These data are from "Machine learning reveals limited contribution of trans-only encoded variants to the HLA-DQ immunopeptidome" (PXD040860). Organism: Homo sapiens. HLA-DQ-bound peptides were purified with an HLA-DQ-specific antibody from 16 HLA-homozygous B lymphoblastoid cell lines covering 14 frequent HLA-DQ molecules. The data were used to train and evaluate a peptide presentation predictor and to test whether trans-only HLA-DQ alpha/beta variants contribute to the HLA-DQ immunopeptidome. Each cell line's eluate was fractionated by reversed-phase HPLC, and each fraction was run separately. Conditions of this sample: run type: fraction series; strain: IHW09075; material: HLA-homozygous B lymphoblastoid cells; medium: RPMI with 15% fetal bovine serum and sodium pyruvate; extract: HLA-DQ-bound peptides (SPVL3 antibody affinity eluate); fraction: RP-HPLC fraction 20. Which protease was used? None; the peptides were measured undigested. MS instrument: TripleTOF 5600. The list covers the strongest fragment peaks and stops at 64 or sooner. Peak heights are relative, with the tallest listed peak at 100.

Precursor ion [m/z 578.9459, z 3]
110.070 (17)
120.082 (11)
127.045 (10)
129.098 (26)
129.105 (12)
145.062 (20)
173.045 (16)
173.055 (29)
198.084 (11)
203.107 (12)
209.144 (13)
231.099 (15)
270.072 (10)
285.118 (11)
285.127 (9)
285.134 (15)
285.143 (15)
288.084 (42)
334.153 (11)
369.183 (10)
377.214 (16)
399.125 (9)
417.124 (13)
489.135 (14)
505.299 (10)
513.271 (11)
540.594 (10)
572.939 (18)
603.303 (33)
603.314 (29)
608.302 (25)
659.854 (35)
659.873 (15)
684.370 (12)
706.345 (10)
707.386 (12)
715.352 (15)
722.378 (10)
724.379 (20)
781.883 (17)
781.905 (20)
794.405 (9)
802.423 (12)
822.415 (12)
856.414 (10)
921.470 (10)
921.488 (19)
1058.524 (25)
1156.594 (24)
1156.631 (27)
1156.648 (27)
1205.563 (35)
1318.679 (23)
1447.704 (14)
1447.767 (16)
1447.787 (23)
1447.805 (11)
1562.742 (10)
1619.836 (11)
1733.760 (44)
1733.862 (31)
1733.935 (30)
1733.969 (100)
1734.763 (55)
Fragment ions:
110.070 H immonium
120.082 F immonium
145.062 a2
173.055 b2
231.099 y2-H2O
270.072 b3-H2O
288.084 b3
377.214 y3
399.125 b4-H2O
417.124 b4
505.299 y4
540.594 y14+++
572.939 prec-H2O+++
603.303 y10++
659.854 y11++
707.386 y6
715.352 y12-H2O++
724.379 y12++
781.883 y13++
822.415 y7
921.470 y8
1058.524 y9
1205.563 y10
1318.679 y11
1447.704 y12
1562.742 y13
1619.836 y14
Likeliest peptide: DGDEIFHVDMAKKET
Certainty: 99%
Close rivals: none
PTMs: none
Elemental formula: C74H115N19O27S
Calculated monoisotopic mass: 1733.7931 Da
Backbone bonds with an ion: 11 of 14
Source protein: HLA class II histocompatibility antigen, DR alpha chain (HLA-DRA, P01903)
Species: Homo sapiens